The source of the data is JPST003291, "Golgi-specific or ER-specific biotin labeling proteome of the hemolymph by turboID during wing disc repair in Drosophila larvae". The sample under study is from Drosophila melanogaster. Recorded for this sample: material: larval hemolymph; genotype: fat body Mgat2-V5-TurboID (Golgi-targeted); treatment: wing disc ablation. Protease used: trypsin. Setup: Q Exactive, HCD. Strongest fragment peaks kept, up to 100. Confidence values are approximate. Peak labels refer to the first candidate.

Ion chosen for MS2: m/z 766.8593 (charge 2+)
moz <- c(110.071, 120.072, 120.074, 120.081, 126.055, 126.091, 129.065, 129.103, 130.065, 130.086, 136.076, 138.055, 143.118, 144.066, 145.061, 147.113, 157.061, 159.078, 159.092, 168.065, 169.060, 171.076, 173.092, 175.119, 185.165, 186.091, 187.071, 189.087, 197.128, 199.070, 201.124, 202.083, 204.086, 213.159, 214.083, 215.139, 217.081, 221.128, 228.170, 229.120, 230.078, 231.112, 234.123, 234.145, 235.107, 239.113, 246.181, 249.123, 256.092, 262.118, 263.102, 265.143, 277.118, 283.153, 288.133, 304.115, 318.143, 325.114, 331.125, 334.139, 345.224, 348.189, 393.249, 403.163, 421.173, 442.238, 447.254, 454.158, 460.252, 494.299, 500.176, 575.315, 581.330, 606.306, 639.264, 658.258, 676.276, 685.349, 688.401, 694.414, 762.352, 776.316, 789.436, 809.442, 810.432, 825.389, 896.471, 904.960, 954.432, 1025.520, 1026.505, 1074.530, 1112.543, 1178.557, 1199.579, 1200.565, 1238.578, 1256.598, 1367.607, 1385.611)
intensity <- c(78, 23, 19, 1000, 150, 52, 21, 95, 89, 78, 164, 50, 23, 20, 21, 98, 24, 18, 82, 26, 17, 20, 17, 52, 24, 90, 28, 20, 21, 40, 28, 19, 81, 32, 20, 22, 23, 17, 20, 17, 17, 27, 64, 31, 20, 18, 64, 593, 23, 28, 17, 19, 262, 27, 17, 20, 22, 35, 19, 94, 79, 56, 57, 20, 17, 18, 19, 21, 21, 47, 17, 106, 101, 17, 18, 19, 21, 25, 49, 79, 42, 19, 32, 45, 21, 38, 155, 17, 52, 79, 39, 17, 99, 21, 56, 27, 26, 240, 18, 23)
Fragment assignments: y1 at 147.113; y2 at 246.181; y3 at 393.249; y4 at 494.299; y5 at 581.330; y6 at 694.414; y7 at 809.442; y8 at 896.471; y9 at 1025.520; y10 at 1112.543; y11 at 1199.579; y12 at 1256.598; b2 at 277.118; b3 at 334.139; b4 at 421.173; y1-18 at 129.103; y1-17 at 130.086; y2-18 at 228.170; y12-18 at 1238.578; b4-18 at 403.163; a2 at 249.123; internal-GS at 145.061; internal-EG-28 at 159.078; internal-EG-18 at 169.060; internal-ST-18 at 171.076; internal-EG at 187.071; internal-ST at 189.087; internal-SE-18 at 199.070; internal-LS at 201.124; internal-SE at 217.081; internal-DL at 229.120; internal-SSE at 304.115; internal-TFV at 348.189; F immonium at 120.081
Hits:
1. FEGSSESDLSTFVK (confidence 99%)
Mods: none
Molecular formula: C67H101N15O26
Calculated monoisotopic mass: 1531.7042 Da
Precursor mass error: -0.1 ppm
Intensity explained: 60%
Backbone bonds with an ion: 12 of 13
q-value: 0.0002